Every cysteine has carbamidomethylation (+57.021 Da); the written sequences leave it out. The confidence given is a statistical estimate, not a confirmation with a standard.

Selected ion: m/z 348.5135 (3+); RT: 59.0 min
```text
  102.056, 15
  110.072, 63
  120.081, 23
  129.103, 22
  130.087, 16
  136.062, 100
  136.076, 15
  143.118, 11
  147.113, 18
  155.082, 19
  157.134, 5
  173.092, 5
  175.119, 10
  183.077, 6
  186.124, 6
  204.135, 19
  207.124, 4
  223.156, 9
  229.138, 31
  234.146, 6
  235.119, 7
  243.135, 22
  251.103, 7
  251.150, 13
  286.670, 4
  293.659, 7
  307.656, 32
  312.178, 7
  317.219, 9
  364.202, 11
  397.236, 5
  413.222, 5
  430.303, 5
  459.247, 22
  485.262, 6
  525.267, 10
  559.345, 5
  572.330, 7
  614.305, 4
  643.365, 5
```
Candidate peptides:
#1 EAEAAIFHR: 99%
Chemical formula: C46H70N14O14
Intensity explained: 29%
Cleavages seen: 5 of 8
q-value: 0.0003
Protein: Pyruvate kinase (PKLR, A0A8V0ZG96)
Protein's organism: Gallus gallus
Order not shown by the fragments: E1-A4
What each peak is:
175.119  y1
312.178  y2
459.247  y3
572.330  y4
286.670  y4++
643.365  y5
413.222  y7-H2O++
183.077  b2-H2O
102.056  a1
173.092  a2
110.072  Imm-H
120.081  Imm-F

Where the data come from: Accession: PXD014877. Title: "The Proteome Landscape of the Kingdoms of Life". Sample details: organism: Gallus gallus; fraction: high-pH fraction 7. The protease used was trypsin. Run on Q Exactive, fragmented with HCD.